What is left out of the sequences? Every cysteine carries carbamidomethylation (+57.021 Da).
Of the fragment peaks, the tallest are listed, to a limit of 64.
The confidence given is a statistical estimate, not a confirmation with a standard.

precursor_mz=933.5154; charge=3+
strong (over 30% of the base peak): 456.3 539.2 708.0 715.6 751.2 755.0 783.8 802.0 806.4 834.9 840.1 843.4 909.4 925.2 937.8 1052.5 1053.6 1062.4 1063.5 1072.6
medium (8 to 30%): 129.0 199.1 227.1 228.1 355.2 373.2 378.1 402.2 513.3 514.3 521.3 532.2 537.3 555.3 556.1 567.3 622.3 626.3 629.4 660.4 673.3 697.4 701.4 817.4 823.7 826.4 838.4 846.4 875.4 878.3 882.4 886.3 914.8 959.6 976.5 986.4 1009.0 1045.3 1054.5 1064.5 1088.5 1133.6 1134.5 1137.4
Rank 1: IIQSLATTVSPDGVVAIAPQSQTNFLK (confidence 0.90)
Modified residues: none | Elemental formula: C125H208N32O40 | Calculated monoisotopic mass: 2797.5226 Da | Precursor error: +0.6 ppm | Intensity explained: 22% | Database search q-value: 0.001 | From protein: tRNA/rRNA methyltransferase (SpoU) (Tery_3173, Q10ZM4) | Protein's organism: Trichodesmium erythraeum | Measured neutral mass: 2797.524 Da
Fragment matches: [(129.0, "y1-H2O"), (199.1, "a2"), (227.1, "b2"), (355.2, "b3"), (521.3, "y4"), (537.3, "b5-H2O"), (555.3, "b5"), (567.3, "y10++"), (622.3, "y5"), (626.3, "b6"), (986.4, "y19++"), (1062.4, "y9"), (1063.5, "y9 isotope"), (1133.6, "y10"), (1134.5, "y10 isotope")]

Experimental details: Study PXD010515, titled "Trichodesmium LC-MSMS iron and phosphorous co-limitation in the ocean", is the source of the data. The specimen is from Trichodesmium erythraeum IMS101. Sample details: strain: IMS101. Protease: trypsin. Acquisition was done on Orbitrap Fusion. Low-resolution MS/MS; allow 0.5 m/z on fragment masses.